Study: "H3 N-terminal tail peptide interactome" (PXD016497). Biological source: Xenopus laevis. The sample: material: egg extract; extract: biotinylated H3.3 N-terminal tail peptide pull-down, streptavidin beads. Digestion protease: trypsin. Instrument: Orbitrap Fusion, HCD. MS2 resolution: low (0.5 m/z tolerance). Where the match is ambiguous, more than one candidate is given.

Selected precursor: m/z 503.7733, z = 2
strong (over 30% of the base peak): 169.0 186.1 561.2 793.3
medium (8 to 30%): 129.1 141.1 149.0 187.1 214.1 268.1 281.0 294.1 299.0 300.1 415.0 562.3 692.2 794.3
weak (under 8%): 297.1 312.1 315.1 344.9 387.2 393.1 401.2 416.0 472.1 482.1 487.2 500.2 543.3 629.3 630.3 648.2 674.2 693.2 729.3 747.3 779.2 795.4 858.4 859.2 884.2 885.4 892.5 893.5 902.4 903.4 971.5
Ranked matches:
1. NVTMPAVFK - very strong
PTMs: none
Elemental formula: C46H75N11O12S
Monoisotopic mass: 1005.5317 Da
Matched intensity: 55%
Bond coverage: 5 of 8
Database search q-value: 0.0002
Source protein: Large ribosomal subunit protein uL4B (rpl4-b, P02385)
Position in protein: 25-33
Organism: Xenopus laevis
Measured neutral mass: 1005.532 Da
Order not shown by the fragments: N1-V2, P5-A6, F8-K9
What each peak is: 186.1 a(2), 561.2 y(5), 793.3 y(7), 562.3 y(5) iso1, 214.1 b(2), 294.1 y(2), 281.0 y(5)^2, 692.2 y(6), 129.1 y(1)-H2O, 393.1 y(3), 297.1 b(3)-H2O, 693.2 y(6) iso1, 315.1 b(3)